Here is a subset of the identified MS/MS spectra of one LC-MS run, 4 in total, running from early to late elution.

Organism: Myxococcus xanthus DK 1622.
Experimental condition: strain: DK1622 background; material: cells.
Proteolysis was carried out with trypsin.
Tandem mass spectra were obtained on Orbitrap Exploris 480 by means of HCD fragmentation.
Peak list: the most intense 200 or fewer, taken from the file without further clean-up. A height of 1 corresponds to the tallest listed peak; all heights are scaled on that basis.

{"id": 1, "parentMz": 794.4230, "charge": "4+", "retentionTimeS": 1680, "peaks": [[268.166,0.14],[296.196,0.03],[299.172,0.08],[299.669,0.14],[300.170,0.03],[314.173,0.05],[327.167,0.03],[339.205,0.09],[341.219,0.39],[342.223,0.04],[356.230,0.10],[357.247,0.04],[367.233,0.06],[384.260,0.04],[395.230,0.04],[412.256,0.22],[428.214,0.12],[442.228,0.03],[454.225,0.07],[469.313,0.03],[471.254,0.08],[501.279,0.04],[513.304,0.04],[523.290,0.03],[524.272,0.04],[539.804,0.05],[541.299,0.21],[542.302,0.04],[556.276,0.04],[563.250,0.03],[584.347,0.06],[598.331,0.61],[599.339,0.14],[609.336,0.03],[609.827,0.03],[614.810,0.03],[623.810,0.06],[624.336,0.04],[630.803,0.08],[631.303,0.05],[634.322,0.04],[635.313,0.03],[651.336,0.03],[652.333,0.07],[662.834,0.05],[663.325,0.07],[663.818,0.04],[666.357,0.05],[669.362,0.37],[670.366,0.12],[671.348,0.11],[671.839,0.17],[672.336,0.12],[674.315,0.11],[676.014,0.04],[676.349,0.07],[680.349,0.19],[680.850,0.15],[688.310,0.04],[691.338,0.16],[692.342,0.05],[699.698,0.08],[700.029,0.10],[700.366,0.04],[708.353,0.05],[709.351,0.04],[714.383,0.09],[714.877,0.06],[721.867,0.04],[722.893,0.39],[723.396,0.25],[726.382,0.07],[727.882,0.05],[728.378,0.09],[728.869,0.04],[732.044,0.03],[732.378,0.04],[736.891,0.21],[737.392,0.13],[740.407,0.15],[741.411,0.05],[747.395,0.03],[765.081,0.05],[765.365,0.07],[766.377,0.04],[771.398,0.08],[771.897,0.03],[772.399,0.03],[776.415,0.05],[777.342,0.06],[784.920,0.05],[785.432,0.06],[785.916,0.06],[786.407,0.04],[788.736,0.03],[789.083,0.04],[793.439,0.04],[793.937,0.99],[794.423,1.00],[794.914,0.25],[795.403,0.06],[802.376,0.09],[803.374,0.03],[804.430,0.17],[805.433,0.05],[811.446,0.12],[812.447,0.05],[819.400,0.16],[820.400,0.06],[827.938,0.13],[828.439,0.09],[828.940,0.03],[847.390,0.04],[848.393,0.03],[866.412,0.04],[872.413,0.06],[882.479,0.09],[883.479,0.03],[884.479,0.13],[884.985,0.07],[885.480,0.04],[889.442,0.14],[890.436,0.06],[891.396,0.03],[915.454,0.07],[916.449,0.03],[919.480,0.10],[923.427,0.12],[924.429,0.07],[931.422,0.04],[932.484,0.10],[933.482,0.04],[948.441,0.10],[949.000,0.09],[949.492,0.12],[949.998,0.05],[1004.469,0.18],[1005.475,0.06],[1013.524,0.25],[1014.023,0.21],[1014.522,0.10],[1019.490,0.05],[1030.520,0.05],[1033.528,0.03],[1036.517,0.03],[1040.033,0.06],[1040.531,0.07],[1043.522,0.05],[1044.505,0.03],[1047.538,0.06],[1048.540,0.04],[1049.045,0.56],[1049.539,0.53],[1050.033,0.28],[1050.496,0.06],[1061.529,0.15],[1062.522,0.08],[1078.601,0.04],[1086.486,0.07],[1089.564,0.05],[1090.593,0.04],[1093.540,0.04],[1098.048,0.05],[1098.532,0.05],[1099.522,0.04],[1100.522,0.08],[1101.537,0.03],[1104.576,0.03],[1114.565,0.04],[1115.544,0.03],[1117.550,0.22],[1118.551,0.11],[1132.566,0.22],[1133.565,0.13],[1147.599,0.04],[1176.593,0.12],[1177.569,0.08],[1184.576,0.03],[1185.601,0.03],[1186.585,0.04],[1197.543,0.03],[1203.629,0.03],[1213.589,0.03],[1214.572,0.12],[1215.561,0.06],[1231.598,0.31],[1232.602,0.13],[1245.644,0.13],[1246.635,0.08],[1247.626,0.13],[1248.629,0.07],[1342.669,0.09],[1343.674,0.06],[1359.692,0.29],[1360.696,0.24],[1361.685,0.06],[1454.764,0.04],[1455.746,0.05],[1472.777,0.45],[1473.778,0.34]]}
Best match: RGAVSSFGISGTNAHVILEEAPVAAAAPAAPSR (probable, 90%)
Precursor mass error: +1.5 ppm; Explained intensity: 34%; Cleavages seen: 14 of 32; Residues the ladder does not order: R1-H15, A29-R33
Peak assignments: 794.423 [parent(4+)], 598.331 [y_6], 1049.045 [b_21(2+)], 1049.539 [b_21(2+) 13C], 1472.777 [y_31-NH3(2+)], 669.362 [y_7], 1050.033 [b_21(2+) 13C2], 1013.524 [b_20(2+)], 1014.023 [b_20(2+) 13C], 740.407 [y_8], 599.339 [y_6 13C], 299.669 [y_6(2+)], 268.166 [APV internal], 827.938 [b_17(2+)], 884.479 [b_18(2+)], 811.446 [y_9], 670.366 [y_7 13C], 1014.522 [b_20(2+) 13C2], 700.029 [b_21(3+) 13C], 949.000 [b_19(2+)], 339.205 [APVA internal], 882.479 [y_10], 828.439 [b_17(2+) 13C], 699.698 [b_21(3+)], 771.398 [b_16(2+)], 676.349 [b_20(3+) 13C], 884.985 [b_18(2+) 13C], 1040.531 [b_21-H2O(2+) 13C], 1040.033 [b_21-H2O(2+)], 539.804 [y_12(2+)], 812.447 [y_9 13C], 741.411 [y_8 13C], 732.378 [b_22(3+) 13C], 700.366 [b_21(3+) 13C2], 676.014 [b_20(3+)], 885.480 [b_18(2+) 13C2], 501.279 [y_5], 1078.601 [y_12], 721.867 [b_15(2+)], 327.167 [AAPS internal], 732.044 [b_22(3+)], 883.479 [y_10 13C], 771.897 [b_16(2+) 13C], 300.170 [y_6(2+) 13C], 828.940 [b_17(2+) 13C2], 772.399 [b_16(2+) 13C2]

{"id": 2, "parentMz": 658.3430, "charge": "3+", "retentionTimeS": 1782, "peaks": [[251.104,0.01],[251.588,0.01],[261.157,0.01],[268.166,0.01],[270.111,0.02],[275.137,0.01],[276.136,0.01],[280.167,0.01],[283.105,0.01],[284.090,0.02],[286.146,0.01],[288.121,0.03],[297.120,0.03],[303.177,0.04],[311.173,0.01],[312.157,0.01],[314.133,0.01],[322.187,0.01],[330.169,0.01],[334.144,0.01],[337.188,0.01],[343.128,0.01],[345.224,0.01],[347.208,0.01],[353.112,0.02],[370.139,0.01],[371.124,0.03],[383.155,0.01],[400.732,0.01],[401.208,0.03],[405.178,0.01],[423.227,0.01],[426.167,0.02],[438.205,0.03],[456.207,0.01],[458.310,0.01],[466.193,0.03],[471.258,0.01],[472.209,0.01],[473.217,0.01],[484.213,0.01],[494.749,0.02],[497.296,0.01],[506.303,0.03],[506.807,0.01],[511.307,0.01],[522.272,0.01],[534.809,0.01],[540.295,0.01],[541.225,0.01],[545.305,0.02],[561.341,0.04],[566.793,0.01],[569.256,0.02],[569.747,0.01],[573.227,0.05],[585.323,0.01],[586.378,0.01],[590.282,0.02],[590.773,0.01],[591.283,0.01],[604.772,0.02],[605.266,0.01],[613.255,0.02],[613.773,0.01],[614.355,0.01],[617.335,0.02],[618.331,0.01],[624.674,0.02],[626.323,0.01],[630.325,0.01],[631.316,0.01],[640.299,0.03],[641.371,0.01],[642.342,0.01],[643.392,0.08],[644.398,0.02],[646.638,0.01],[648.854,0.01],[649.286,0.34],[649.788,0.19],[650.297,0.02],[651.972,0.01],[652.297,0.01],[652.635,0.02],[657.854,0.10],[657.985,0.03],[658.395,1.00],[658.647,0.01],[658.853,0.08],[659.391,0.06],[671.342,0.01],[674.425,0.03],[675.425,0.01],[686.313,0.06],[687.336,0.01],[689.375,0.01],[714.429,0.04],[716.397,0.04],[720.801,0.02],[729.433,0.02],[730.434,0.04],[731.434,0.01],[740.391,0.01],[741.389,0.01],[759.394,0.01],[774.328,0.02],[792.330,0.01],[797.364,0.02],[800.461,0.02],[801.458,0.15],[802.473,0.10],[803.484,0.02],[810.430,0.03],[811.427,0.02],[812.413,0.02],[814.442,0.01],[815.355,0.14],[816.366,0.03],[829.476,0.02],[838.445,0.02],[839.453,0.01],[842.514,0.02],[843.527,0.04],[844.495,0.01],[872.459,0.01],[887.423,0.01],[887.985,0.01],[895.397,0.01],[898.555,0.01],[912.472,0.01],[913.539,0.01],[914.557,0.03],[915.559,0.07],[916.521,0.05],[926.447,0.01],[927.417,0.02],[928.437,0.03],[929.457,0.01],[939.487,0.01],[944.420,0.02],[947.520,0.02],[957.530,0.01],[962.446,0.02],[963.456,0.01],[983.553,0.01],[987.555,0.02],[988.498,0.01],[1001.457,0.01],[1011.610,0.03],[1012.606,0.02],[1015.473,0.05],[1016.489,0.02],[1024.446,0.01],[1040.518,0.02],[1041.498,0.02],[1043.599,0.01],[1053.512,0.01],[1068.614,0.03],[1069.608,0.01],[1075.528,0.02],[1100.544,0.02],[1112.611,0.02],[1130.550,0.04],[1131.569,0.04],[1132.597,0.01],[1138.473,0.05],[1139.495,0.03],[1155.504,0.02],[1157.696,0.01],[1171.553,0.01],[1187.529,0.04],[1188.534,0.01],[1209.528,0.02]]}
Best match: TDLGC(cam)GSTIGPISAGQLGIR (probable, 90%)
Precursor mass error: +1.2 ppm; Explained intensity: 12%; Cleavages seen: 11 of 19; Residues the ladder does not order: T1-L3, G4-T8, G18-R20
Peak assignments: 801.458 [y_8], 643.392 [y_6], 714.429 [y_7], 1068.614 [y_11], 914.557 [y_9], 506.303 [y_10(2+)], 1011.610 [y_10], 644.398 [y_6 13C], 962.446 [b_10], 774.328 [b_8-H2O], 1012.606 [y_10 13C], 944.420 [b_10-H2O], 458.310 [y_4], 345.224 [y_3], 1069.608 [y_11 13C], 963.456 [b_10 13C], 586.378 [y_5], 792.330 [b_8], 506.807 [y_10(2+) 13C], 312.157 [b_3-H2O], 534.809 [y_11(2+)], 330.169 [b_3], 497.296 [y_10-H2O(2+)]

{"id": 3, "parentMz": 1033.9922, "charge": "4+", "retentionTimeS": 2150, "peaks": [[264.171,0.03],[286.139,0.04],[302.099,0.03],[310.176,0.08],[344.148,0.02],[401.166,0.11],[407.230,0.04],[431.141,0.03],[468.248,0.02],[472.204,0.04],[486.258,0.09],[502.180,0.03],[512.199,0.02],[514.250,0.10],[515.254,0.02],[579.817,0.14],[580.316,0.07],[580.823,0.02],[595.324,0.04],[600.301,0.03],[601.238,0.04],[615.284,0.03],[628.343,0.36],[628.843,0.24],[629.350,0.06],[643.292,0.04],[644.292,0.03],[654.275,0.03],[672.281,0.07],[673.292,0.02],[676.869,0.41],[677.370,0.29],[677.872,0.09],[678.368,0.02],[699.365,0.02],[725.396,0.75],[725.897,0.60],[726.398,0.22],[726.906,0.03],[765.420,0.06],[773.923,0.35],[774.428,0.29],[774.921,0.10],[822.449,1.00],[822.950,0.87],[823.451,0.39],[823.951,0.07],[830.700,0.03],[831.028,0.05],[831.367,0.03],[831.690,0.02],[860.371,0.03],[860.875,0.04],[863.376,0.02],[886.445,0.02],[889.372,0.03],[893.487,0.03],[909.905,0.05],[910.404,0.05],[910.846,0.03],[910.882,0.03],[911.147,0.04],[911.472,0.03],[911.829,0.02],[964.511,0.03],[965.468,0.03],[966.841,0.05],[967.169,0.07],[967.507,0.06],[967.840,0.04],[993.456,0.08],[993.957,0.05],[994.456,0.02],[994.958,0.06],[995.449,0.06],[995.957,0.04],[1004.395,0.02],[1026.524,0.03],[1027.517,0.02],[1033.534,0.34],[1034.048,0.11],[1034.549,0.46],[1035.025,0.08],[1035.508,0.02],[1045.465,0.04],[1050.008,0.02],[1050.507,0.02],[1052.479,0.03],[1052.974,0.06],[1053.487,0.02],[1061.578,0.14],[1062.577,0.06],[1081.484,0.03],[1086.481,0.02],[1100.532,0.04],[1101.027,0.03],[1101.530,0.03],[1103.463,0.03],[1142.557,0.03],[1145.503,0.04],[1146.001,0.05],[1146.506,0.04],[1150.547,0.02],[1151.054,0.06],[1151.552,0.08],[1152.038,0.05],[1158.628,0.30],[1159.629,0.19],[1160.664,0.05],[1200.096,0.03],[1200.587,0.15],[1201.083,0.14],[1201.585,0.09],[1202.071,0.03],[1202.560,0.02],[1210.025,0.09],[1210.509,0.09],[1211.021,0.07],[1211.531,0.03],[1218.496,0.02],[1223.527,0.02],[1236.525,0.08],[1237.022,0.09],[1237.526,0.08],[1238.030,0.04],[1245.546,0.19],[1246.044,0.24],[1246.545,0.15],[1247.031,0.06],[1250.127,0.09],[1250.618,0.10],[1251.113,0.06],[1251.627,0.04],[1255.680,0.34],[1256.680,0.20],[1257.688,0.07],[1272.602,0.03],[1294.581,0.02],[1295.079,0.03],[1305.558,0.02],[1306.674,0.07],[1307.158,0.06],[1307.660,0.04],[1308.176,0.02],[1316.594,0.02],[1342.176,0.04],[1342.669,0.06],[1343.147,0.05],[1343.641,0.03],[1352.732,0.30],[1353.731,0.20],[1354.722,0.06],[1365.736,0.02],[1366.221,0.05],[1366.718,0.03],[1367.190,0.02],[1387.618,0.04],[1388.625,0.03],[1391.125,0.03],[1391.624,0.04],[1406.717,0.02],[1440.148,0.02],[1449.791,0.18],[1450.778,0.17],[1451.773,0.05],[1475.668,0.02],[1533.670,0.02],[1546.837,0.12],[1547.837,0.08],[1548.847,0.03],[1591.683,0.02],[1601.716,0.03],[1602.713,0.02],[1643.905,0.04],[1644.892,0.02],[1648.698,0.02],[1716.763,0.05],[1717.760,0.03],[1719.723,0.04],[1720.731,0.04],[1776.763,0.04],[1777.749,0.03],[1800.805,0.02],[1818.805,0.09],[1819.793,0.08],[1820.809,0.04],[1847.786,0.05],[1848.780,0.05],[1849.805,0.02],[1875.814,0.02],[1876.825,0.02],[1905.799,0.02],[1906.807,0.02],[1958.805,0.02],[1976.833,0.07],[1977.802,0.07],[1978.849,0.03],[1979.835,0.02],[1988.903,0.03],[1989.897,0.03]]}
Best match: GLDDIEMDDVDMDRVVGLDGEEAPPPPPPPAQGITAFTR (confident, 99%)
Precursor mass error: -0.2 ppm; Explained intensity: 66%; Cleavages seen: 26 of 38; Residues the ladder does not order: G1-D3, M7-D8, M12-V15, G20-E21, G33-I34, T35-R39
Peak assignments: 822.449 [y_16(2+)], 822.950 [y_16(2+) 13C], 725.396 [y_14(2+)], 725.897 [y_14(2+) 13C], 676.869 [y_13(2+)], 823.451 [y_16(2+) 13C2], 628.343 [y_12(2+)], 773.923 [y_15(2+)], 1255.680 [y_12], 1158.628 [y_11], 1352.732 [y_13], 774.428 [y_15(2+) 13C], 677.370 [y_13(2+) 13C], 1246.044 [b_23(2+) 13C], 628.843 [y_12(2+) 13C], 726.398 [y_14(2+) 13C2], 1353.731 [y_13 13C], 1256.680 [y_12 13C], 1159.629 [y_11 13C], 1245.546 [b_23(2+)], 1449.791 [y_14], 1246.545 [b_23(2+) 13C2], 579.817 [y_11(2+)], 1061.578 [y_10], 1546.837 [y_15], 401.166 [b_4], 514.250 [b_5], 1237.022 [b_23-H2O(2+) 13C], 1818.805 [b_16], 486.258 [a_5], 677.872 [y_13(2+) 13C2], 1210.025 [b_22(2+)], 1547.837 [y_15 13C], 1819.793 [b_16 13C], 1236.525 [b_23-H2O(2+)], 1237.526 [b_23-H2O(2+) 13C2], 823.951 [y_16(2+) 13C3], 580.316 [y_11(2+) 13C], 1257.688 [y_12 13C2], 629.350 [y_12(2+) 13C2], 1062.577 [y_10 13C], 765.420 [y_7], 994.958 [b_18(2+)], 1052.974 [b_19(2+) 13C], 1146.001 [b_21(2+) 13C], 910.404 [b_16(2+) 13C], 909.905 [b_16(2+)], 286.139 [b_3], 643.292 [b_6], 1238.030 [b_23-H2O(2+) 13C3], 1145.503 [b_21(2+)], 1719.723 [b_15], 1820.809 [b_16 13C2], 1391.624 [b_26(2+) 13C], 1643.905 [y_16], 1146.506 [b_21(2+) 13C2], 860.875 [b_15(2+) 13C], 595.324 [y_5], 1720.731 [b_15 13C], 431.141 [DGEE internal], 893.487 [y_8], 1052.479 [b_19(2+)], 726.906 [y_14(2+) 13C3], 1988.903 [b_18], 860.371 [b_15(2+)], 1103.463 [b_10], 889.372 [b_8], 1548.847 [y_15 13C2], 1391.125 [b_26(2+)], 302.099 [DGE internal], 964.511 [y_9], 644.292 [b_6 13C], 1989.897 [b_18 13C], 1004.395 [b_9], 1875.814 [b_17], 1218.496 [b_11], 515.254 [b_5 13C], 1876.825 [b_17 13C], 580.823 [y_11(2+) 13C2], 678.368 [y_13(2+) 13C3], 344.148 [LDD internal], 1800.805 [b_16-H2O]

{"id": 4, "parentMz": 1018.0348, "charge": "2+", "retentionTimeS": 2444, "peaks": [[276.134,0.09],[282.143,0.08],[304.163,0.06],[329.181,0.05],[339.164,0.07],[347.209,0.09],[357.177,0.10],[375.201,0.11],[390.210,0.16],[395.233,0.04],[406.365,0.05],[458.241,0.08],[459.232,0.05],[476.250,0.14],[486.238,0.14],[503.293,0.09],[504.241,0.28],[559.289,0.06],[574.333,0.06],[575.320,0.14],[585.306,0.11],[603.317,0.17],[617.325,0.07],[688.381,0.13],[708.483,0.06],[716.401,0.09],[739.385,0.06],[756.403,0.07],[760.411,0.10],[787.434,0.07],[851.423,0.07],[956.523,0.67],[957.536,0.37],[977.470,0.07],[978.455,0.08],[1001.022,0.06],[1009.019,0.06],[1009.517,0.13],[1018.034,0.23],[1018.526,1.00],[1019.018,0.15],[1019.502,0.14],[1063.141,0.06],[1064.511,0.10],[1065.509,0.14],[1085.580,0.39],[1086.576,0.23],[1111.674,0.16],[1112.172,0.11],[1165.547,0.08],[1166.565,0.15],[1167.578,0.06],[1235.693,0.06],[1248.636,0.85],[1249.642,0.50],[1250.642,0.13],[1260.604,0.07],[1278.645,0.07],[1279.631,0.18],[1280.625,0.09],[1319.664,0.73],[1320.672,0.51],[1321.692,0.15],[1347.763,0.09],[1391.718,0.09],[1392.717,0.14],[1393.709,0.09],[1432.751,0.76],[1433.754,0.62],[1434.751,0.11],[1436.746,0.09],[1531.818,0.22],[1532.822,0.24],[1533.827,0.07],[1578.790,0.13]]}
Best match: EVAGFVLAYEPVWAIGTGR (confident, 99%)
Precursor mass error: -1.2 ppm; Explained intensity: 64%; Cleavages seen: 11 of 18; Residues the ladder does not order: E1-G4, P11-V12, G16-R19
Peak assignments: 1248.636 [y_11], 1432.751 [y_13], 1319.664 [y_12], 956.523 [y_9], 1433.754 [y_13 13C], 1320.672 [y_12 13C], 1249.642 [y_11 13C], 1085.580 [y_10], 504.241 [b_5], 1532.822 [y_14 13C], 1086.576 [y_10 13C], 1018.034 [parent(2+)], 1531.818 [y_14], 603.317 [b_6], 390.210 [y_4], 476.250 [a_5], 575.320 [a_6], 486.238 [b_5-H2O], 1009.517 [parent-NH3(2+)], 1250.642 [y_11 13C2], 375.201 [VAGF internal], 1434.751 [y_13 13C2], 585.306 [b_6-H2O], 760.411 [y_7], 357.177 [b_4], 716.401 [b_7], 276.134 [AGF internal], 503.293 [y_5], 282.143 [b_3-H2O], 787.434 [b_8], 1533.827 [y_14 13C2], 339.164 [b_4-H2O], 1009.019 [parent-H2O(2+)], 304.163 [GFV internal], 574.333 [y_6], 329.181 [a_4]